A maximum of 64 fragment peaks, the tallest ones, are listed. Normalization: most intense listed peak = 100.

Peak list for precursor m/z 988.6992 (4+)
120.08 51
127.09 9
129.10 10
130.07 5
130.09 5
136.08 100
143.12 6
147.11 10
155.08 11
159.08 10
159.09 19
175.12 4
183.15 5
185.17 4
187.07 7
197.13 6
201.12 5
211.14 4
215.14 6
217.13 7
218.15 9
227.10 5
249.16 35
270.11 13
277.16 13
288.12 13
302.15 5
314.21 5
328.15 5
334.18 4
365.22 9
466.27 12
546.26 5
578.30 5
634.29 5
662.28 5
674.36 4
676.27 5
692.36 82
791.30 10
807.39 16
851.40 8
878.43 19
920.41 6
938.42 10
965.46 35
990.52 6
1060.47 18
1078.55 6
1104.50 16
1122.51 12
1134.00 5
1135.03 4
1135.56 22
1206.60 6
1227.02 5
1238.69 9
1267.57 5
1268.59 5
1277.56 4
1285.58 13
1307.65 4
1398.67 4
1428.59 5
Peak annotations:
ion	m/z
y1	147.11
y2	218.15
y3	365.22
y4	466.27
y6	692.36
y7	807.39
y8	878.43
y9	965.46
y10	1078.55
y11	1135.56
y12	1206.60
y13	1307.65
y20++	1060.47
y21++	1134.00
y24++	1277.56
b2	277.16
b3	334.18
b5	578.30
b8	851.40
b9	938.42
b11	1122.51
b12	1285.58
b13	1398.67
y1-H2O	129.10
y1-NH3	130.09
y2-NH3	201.12
y6-H2O	674.36
b9-H2O	920.41
b11-H2O	1104.50
b12-H2O	1267.57
a2	249.16
GP-CO internal	127.09
GP internal	155.08
TG internal	159.08
GE internal	187.07
LT-H2O internal	197.13
LT internal	215.14
PE internal	227.10
TGE-H2O internal	270.11
TGE internal	288.12
GPF internal	302.15
PET internal	328.15
PETFA internal	546.26
immonium F	120.08
immonium Y	136.08
immonium W	159.09
Best match: YLGPFSGESPSYLTGEFPGDYGWDTAGLSADPETFAK and a sodium ion in place of a proton (+21.982 Da), position not fixed by the fragments, probability 90%
Observed mass: 3950.768 Da

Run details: Proteins were cut into peptides with trypsin. The spectra were recorded with HCD fragmentation.